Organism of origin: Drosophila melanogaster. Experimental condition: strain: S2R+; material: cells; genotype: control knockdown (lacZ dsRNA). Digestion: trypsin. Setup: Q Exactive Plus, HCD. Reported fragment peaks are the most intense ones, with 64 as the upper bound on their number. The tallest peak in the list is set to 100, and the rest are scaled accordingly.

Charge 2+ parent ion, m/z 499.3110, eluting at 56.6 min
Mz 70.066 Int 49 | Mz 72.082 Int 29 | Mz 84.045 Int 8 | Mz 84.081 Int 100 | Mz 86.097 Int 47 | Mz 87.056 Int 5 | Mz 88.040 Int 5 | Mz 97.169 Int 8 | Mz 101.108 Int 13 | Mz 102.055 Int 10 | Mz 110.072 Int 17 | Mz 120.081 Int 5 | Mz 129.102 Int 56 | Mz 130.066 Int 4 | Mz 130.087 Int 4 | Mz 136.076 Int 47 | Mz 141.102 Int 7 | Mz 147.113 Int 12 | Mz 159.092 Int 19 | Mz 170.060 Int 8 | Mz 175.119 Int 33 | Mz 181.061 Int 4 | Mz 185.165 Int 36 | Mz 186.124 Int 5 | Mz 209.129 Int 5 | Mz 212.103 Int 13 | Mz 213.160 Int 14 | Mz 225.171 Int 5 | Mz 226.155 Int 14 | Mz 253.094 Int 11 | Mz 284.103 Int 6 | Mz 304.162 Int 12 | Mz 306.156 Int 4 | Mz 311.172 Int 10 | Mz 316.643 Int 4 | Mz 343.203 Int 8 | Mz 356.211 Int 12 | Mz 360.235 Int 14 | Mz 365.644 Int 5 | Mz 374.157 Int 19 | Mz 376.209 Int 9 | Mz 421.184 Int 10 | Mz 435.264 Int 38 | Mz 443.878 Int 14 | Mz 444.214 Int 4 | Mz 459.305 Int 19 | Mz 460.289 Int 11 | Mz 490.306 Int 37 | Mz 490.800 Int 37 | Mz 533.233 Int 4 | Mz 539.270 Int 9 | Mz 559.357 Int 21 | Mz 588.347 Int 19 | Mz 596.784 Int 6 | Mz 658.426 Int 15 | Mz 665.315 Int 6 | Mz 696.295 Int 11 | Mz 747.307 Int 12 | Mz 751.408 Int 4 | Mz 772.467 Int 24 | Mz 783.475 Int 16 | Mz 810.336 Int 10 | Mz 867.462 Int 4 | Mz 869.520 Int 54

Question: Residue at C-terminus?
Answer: Arginine, R.

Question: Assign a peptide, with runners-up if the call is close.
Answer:
#1 KPNVVTALR (0.99)

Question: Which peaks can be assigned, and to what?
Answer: imm(K-NH3) 84.08 | y8 869.52 | imm(P) 70.07 | imm(L/I) 86.10 | y8++ 435.26 | prec-NH3++ 490.80 | prec-H2O++ 490.31 | y1 175.12 | imm(V) 72.08 | y7 772.47 | y5 559.36 | y6 658.43 | b2 226.16 | a1 101.11 | y4 460.29 | internal PNV 311.17 | imm(N) 87.06 | b2-NH3 209.13

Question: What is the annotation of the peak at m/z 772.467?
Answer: The identity of the m/z 772.467 peak is y7: the last 7 residues (NVVTALR), charge 1+.

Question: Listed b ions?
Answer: b2.